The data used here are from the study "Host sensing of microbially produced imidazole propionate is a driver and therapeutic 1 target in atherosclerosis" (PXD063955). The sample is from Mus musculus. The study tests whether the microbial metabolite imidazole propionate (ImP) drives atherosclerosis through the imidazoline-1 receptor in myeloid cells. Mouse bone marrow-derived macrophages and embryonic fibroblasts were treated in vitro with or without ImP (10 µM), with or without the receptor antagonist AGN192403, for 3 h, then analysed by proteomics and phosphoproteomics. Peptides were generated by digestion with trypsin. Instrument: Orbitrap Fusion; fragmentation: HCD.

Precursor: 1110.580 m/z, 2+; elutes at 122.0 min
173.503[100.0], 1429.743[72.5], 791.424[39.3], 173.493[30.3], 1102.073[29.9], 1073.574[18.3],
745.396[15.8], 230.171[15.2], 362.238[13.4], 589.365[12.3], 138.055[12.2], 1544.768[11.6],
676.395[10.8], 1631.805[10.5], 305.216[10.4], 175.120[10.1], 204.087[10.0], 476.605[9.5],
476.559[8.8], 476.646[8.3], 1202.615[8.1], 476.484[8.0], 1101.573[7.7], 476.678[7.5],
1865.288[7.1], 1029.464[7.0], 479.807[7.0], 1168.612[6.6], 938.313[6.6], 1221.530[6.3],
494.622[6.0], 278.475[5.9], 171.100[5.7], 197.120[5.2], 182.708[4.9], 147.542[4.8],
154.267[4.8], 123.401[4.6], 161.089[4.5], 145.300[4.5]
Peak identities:
175.12 y1 +R
745.40 y7
1073.57 y10 +SQL
1202.62 y11 +E
1429.74 y13 +NL
1544.77 y14 +N[Deamidated]
1631.81 y15 +S
362.24 b1 +[TMTpro]-G
589.37 b3 +IN
676.40 b4 +S
791.42 b5 +N[Deamidated]
1101.57 parent-H2O++
1102.07 parent-NH3++
305.22 intact tag
Peptide call: [TMTpro]-GINSN[Deamidated]NLESQLQATQAAR [90%]
Modified residues: a TMTpro tag on the N-terminus and deamidation on N5
Molecular formula: C85[13C]7H155N27[15N]2O34
Intensity explained: 47%
Cleavages seen: 8 of 17
Protein match: Importin subunit alpha-1 (Kpna2, P52293)
Protein positions: 84-101
Protein's organism: Mus musculus
Observed mass: 2219.145 Da
Order not shown by the fragments: I2-N3, N6-L7, S9-L11, Q12-A17